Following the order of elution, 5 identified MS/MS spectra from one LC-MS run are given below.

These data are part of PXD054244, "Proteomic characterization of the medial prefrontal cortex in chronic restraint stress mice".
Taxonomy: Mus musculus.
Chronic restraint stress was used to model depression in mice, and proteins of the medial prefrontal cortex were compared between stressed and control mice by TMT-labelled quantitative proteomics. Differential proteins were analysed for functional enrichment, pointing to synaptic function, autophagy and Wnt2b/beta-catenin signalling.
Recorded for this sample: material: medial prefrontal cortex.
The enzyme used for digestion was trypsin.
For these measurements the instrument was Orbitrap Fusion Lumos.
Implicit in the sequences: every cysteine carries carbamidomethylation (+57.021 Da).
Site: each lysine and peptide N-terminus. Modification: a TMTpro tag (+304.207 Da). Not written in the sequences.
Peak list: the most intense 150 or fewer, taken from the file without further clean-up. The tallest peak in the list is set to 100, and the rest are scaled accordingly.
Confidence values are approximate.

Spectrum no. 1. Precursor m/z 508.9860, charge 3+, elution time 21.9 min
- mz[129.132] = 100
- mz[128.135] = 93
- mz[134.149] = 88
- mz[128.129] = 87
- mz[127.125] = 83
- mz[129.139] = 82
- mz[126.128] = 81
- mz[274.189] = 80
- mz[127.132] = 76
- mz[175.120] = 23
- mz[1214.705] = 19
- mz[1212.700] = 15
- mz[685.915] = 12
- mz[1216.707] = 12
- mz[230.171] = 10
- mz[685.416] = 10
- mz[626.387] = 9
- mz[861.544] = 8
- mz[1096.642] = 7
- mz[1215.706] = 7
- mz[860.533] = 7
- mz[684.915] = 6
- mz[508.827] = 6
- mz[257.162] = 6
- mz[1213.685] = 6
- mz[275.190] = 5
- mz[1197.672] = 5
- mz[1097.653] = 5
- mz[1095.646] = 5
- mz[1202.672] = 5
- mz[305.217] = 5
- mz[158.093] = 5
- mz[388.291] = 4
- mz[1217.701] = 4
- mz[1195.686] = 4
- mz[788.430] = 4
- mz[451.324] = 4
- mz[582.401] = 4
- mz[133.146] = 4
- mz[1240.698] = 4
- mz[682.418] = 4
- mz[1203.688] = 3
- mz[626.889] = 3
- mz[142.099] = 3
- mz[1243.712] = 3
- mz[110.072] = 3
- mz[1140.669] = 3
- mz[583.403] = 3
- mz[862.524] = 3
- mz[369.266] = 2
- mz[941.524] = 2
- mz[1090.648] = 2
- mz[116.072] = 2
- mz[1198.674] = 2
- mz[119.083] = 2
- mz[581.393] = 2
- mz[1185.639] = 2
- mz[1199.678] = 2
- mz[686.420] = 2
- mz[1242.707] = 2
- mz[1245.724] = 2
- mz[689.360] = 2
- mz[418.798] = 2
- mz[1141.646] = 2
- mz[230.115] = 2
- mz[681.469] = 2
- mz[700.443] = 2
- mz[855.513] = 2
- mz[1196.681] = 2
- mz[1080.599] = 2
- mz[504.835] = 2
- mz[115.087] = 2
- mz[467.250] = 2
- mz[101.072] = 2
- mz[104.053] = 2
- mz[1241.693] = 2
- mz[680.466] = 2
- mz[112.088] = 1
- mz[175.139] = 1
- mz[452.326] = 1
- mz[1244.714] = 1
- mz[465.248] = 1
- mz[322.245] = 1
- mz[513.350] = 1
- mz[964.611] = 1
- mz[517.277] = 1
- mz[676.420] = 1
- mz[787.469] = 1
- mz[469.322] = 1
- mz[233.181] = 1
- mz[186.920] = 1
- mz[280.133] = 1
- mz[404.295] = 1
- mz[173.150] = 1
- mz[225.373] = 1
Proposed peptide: KVTAQDVR
Est. probability: 99%
Precursor error: +5.3 ppm; Protein match: Moesin (Msn, P26041); Location: 64-71; Neutral mass: 1523.936 Da
Ion assignments: 101.07 immonium Q, 112.09 immonium R-NH3, 126.13 tag reporter, 127.13 tag reporter, 127.13 tag reporter, 128.13 tag reporter, 128.14 tag reporter, 129.13 tag reporter, 129.14 tag reporter, 133.15 tag reporter, 134.15 tag reporter, 158.09 y1-NH3, 175.12 y1, 257.16 y2-NH3, 274.19 y2, 275.19 y2 13C, 305.22 whole tag, 369.27 b1++, 418.80 b2++, 469.32 b3++, 517.28 y4, 626.39 b6++, 626.89 b6++ 13C, 689.36 y6, 788.43 y7

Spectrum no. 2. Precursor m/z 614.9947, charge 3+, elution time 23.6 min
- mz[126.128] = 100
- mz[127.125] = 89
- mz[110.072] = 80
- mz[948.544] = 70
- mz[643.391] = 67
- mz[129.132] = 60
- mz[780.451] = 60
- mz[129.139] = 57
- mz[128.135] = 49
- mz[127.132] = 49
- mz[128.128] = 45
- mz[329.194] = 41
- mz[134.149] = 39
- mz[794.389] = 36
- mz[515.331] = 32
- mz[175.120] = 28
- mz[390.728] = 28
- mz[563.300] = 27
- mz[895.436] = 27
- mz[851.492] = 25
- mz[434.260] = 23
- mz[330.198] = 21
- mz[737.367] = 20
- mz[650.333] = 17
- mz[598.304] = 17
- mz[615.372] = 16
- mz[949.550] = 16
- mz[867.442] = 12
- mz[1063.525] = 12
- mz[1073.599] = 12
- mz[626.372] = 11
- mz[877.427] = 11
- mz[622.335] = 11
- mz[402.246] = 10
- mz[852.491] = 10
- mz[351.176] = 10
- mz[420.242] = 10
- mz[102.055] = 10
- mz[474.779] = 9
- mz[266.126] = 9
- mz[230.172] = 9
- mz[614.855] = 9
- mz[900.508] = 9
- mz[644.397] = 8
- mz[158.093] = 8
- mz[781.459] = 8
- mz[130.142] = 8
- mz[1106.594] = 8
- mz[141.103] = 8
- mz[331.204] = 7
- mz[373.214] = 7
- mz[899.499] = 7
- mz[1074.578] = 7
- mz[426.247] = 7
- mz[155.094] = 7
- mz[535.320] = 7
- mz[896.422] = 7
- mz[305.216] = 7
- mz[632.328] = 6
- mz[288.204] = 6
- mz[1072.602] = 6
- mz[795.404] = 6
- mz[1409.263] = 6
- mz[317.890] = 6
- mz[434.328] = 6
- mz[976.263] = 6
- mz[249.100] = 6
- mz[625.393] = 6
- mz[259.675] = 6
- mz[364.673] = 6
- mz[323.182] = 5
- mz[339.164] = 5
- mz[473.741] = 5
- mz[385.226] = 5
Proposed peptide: EESSGTPAHQLNLR
Est. probability: 99%
Precursor error: +3.6 ppm; Protein match: Fermitin family homolog 2 (Fermt2, Q8CIB5); Location: 411-424; Neutral mass: 1841.962 Da
Ion assignments: 102.06 immonium E, 110.07 immonium H, 126.13 tag reporter, 127.13 tag reporter, 127.13 tag reporter, 128.13 tag reporter, 128.14 tag reporter, 129.13 tag reporter, 129.14 tag reporter, 130.14 tag reporter, 134.15 tag reporter, 158.09 y1-NH3, 175.12 y1, 266.13 int(HQ), 288.20 y2, 305.22 whole tag, 385.23 y3-NH3, 390.73 y6++, 402.25 y3, 426.25 y7++, 434.26 b1, 474.78 y8++, 515.33 y4, 563.30 b2, 622.34 a3, 626.37 y5-NH3, 632.33 b3-H2O, 643.39 y5, 644.40 y5 13C, 650.33 b3, 737.37 b4, 780.45 y6, 781.46 y6 13C, 794.39 b5, 851.49 y7, 852.49 y7 13C, 867.44 a6, 877.43 b6-H2O, 895.44 b6, 948.54 y8, 949.55 y8 13C, 1063.53 b8

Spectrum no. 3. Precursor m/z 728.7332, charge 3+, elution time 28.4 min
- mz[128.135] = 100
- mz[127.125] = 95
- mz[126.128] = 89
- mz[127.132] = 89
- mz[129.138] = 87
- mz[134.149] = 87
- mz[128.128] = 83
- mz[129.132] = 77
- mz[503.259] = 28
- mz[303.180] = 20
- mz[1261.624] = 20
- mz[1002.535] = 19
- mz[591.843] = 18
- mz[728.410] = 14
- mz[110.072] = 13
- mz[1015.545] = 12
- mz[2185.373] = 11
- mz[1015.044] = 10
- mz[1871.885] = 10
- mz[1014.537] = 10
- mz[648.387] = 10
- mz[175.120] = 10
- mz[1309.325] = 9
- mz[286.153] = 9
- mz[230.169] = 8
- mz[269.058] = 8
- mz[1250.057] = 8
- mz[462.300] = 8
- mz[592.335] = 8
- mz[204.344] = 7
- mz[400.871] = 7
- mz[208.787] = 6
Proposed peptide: KADGSDLISADAEQR
Est. probability: 90%
Precursor error: +4.5 ppm; Protein match: PEX5-related protein (Pex5l, Q8C437); Location: 81-95; Neutral mass: 2183.178 Da
Ion assignments: 126.13 tag reporter, 127.13 tag reporter, 127.13 tag reporter, 128.13 tag reporter, 128.14 tag reporter, 129.13 tag reporter, 129.14 tag reporter, 134.15 tag reporter, 175.12 y1, 286.15 y2-NH3, 303.18 y2, 462.30 b3++, 503.26 y4, 591.84 b6++, 648.39 b7++, 1002.54 y9, 1261.62 y12

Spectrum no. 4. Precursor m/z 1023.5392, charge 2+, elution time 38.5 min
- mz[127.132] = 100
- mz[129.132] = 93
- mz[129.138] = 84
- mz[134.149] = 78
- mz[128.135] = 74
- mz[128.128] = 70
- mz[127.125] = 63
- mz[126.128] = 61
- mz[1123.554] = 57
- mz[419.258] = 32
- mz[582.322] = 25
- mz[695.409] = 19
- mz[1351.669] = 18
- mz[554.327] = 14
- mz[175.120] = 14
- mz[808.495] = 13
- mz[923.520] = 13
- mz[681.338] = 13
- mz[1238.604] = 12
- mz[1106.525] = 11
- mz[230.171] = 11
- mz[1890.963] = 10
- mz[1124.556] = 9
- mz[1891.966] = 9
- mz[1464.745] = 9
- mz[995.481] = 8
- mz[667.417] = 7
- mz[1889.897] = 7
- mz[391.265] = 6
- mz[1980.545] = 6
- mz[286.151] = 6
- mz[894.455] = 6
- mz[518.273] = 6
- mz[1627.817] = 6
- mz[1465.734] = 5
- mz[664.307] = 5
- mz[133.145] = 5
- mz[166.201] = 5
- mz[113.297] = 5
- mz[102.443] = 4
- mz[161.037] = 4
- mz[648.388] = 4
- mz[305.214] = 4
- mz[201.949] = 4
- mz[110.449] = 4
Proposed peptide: NYILDQTNVYGSAQR
Est. probability: 99%
Precursor error: +6.6 ppm; Protein match: Heterogeneous nuclear ribonucleoprotein U-like protein 1 (Hnrnpul1, Q8VDM6); Location: 502-516; Neutral mass: 2045.064 Da
Ion assignments: 126.13 tag reporter, 127.13 tag reporter, 127.13 tag reporter, 128.13 tag reporter, 128.14 tag reporter, 129.13 tag reporter, 129.14 tag reporter, 133.15 tag reporter, 134.15 tag reporter, 175.12 y1, 286.15 y2-NH3, 305.21 whole tag, 391.27 a1, 419.26 b1, 518.27 y5, 554.33 a2, 582.32 b2, 664.31 y6-NH3, 667.42 a3, 681.34 y6, 695.41 b3, 808.50 b4, 894.46 y8, 923.52 b5, 995.48 y9, 1106.53 y10-NH3, 1123.55 y10, 1124.56 y10 13C, 1238.60 y11, 1351.67 y12, 1464.75 y13, 1627.82 y14

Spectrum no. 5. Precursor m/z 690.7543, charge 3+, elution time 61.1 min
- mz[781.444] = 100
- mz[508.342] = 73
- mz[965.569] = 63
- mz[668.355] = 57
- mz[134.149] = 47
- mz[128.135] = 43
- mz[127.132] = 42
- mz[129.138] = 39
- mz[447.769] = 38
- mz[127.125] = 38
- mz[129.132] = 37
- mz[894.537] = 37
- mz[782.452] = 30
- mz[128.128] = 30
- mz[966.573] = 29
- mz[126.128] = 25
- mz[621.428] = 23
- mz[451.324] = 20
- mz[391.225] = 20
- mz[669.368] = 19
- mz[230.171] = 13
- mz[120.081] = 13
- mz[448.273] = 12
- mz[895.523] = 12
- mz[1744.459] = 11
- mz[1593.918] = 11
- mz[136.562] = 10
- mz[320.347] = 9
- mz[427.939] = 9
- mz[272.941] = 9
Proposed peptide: YAELLAIIEELGK
Est. probability: 99%
Precursor error: +6.8 ppm; Protein match: Cyclin-dependent kinase 2-associated protein 1 (Cdk2ap1, O35207); Location: 62-74; Neutral mass: 2069.241 Da
Ion assignments: 126.13 tag reporter, 127.13 tag reporter, 127.13 tag reporter, 128.13 tag reporter, 128.14 tag reporter, 129.13 tag reporter, 129.14 tag reporter, 134.15 tag reporter, 451.32 y1, 508.34 y2, 621.43 y3, 668.36 b3, 781.44 b4, 782.45 b4 13C, 894.54 b5, 965.57 b6, 966.57 b6 13C